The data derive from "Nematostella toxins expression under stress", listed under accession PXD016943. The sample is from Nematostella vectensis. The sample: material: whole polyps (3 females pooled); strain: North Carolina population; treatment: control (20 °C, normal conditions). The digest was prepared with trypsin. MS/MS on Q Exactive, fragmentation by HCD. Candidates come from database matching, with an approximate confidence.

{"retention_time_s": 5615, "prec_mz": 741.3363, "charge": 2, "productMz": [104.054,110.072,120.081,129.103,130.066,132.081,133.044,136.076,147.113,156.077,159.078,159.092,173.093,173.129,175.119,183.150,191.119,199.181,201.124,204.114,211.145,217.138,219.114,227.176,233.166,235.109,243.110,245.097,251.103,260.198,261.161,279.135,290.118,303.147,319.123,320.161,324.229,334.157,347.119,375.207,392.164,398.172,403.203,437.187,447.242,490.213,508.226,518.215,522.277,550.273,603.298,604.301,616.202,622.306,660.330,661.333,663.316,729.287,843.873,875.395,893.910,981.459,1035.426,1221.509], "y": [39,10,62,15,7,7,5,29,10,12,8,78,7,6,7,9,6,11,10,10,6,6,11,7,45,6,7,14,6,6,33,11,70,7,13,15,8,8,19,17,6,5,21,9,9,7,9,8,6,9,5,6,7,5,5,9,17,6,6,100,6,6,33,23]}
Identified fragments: 147.113 [y1] | 260.198 [y2] | 663.316 [y5] | 875.395 [y7] | 1035.426 [y8] | 518.215 [y8^2] | 1221.509 [y9] | 261.161 [b2] | 447.242 [b3] | 129.103 [y1-H2O] | 233.166 [a2] | 319.123 [WC[Carbamidomethyl]-CO internal] | 334.157 [FW internal] | 347.119 [WC[Carbamidomethyl] internal] | 616.202 [PDNC[Carbamidomethyl]E internal] | 729.287 [PDNC[Carbamidomethyl]EI internal] | 120.081 [imm F] | 133.044 [imm C(cam)] | 159.092 [imm W]
Shortlist:
#1 IFWC[Carbamidomethyl]PDNC[Carbamidomethyl]EIK: confident, 99%
Mass error: +6.8 ppm
Bond coverage: 6 of 10
Species: Nematostella vectensis